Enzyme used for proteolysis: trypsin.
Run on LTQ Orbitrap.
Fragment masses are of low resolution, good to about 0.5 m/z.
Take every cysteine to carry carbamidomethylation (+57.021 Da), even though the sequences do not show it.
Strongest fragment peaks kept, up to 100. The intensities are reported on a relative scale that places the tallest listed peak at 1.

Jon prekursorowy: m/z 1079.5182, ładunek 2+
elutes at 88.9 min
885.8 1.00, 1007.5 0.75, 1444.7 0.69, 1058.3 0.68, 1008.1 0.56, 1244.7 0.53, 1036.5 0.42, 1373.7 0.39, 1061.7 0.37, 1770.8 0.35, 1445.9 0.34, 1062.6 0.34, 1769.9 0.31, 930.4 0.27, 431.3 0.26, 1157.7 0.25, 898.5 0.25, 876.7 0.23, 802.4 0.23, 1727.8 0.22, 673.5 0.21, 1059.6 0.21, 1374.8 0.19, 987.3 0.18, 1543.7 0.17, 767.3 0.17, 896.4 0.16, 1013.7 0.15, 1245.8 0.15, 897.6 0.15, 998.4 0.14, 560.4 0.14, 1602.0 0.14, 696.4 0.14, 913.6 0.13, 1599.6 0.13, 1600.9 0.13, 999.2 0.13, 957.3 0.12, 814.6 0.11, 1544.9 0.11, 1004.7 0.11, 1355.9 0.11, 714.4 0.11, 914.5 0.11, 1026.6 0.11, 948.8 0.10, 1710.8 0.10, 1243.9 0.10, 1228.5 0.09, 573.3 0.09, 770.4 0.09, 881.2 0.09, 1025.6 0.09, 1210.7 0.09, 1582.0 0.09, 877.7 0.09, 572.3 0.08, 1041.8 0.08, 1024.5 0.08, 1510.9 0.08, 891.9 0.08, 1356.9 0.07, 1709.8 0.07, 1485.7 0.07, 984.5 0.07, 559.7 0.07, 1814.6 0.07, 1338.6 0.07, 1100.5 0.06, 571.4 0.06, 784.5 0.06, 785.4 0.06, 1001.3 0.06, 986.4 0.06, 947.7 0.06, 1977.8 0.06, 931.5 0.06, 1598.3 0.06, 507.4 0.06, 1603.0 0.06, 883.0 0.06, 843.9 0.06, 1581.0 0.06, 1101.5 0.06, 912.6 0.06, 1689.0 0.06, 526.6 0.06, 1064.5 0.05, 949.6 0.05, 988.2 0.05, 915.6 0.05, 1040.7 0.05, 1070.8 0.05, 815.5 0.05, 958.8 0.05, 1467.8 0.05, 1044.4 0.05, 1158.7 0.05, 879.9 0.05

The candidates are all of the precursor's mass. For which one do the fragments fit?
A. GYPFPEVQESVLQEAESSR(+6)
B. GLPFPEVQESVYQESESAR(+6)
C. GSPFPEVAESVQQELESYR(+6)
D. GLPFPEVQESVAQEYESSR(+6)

GSPFPEVAESVQQELESYR(+6), listed as C. b and y ions that find a matching peak: 3 for A, 1 for B, 27 for C and 1 for D.

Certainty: almost certain
Peak annotations:
* 431.3 = y3+
* 560.4 = y4+
* 673.5 = y5+
* 696.4 = b7-H2O+
* 714.4 = b7+
* 767.3 = b8-H2O+
* 784.5 = y6-H2O+
* 802.4 = y6+
* 876.7 = y15-H2O++
* 885.8 = y15++
* 896.4 = b9-H2O+
* 912.6 = y7-H2O+
* 913.6 = y7-NH3+
* 930.4 = y7+
* 931.5 = y7+ isotope
* 1001.3 = b10+
* 1007.5 = y17++
* 1058.3 = y8+
* 1100.5 = b11+
* 1101.5 = b11+ isotope
* 1157.7 = y9+
* 1158.7 = y9+ isotope
* 1210.7 = b12-H2O+
* 1228.5 = b12+
* 1244.7 = y10+
* 1245.8 = y10+ isotope
* 1338.6 = b13-H2O+
* 1373.7 = y11+
* 1374.8 = y11+ isotope
* 1444.7 = y12+
* 1445.9 = y12+ isotope
* 1467.8 = b14-H2O+
* 1485.7 = b14+
* 1543.7 = y13+
* 1544.9 = y13+ isotope
* 1581.0 = b15-H2O+
* 1709.8 = b16-H2O+
* 1710.8 = b16-NH3+
* 1727.8 = b16+
* 1769.9 = y15+
* 1770.8 = y15+ isotope
* 1977.8 = b18+